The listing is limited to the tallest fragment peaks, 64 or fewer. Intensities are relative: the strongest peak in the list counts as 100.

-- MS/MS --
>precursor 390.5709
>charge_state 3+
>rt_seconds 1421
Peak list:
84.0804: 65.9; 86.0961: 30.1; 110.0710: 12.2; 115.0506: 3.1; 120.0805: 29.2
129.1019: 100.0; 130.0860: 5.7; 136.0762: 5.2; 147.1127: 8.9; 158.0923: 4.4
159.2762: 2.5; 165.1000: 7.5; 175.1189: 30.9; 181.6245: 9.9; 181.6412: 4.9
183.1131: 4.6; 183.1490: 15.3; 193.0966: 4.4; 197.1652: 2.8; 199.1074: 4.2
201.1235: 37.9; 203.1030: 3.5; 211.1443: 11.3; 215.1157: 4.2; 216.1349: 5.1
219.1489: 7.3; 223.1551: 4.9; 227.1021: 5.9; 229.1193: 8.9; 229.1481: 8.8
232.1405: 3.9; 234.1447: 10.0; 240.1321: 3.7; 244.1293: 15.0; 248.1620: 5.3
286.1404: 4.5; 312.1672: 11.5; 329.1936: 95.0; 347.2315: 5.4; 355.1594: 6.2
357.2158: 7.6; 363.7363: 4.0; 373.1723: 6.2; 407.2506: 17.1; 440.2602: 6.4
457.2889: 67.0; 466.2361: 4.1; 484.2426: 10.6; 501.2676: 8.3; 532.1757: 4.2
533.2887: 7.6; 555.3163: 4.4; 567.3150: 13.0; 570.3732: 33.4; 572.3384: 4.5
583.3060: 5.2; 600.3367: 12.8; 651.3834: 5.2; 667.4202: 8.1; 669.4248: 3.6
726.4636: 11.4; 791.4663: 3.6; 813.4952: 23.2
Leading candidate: KDISGVIKPGR
Conf.: 99%
Other candidates: none close
Mass error: -1.7 ppm
Backbone bonds with an ion: 9 of 10
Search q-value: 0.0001
Measured neutral mass: 1168.691 Da
Order not shown by the fragments: K1-D2
Explained peaks:
y_3+ 329.1936
y_4+ 457.2889
immonium K-NH3 84.0804
internal IS 201.1235
y_5+ 570.3732
y_1+ 175.1189
immonium L/I 86.0961
y_8+ 813.4952
y_8++ 407.2506
b_2+ 244.1293
b_6+ 600.3367
y_3-NH3+ 312.1672
y_7+ 726.4636
b_5-NH3+ 484.2426
internal DI 229.1193
y_4++ 229.1481
b_5+ 501.2676
b_3+ 357.2158
y_3++ 165.1000
y_4-NH3+ 440.2602
internal DISG 373.1723
b_2-NH3+ 227.1021
b_6-NH3+ 583.3060
a_2+ 216.1349
internal IS-H2O 183.1131
a_6+ 572.3384
y_1-NH3+ 158.0923
y_2-NH3+ 215.1157
y_7++ 363.7363
y_2+ 232.1405

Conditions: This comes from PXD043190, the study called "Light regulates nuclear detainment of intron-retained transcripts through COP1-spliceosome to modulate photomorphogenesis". Taxonomy: Arabidopsis thaliana. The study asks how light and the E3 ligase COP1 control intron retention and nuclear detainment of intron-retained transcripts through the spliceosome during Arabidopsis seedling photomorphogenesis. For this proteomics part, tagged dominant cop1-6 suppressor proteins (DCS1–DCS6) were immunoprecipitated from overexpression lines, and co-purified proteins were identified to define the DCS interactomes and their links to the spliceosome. Sample conditions: genotype: DCS1 overexpression (YFP tag); treatment: immunoprecipitation bait DCS1 (YFP tag). Digestion protease: trypsin. For these measurements the instrument was Orbitrap Fusion and fragmentation was done by HCD.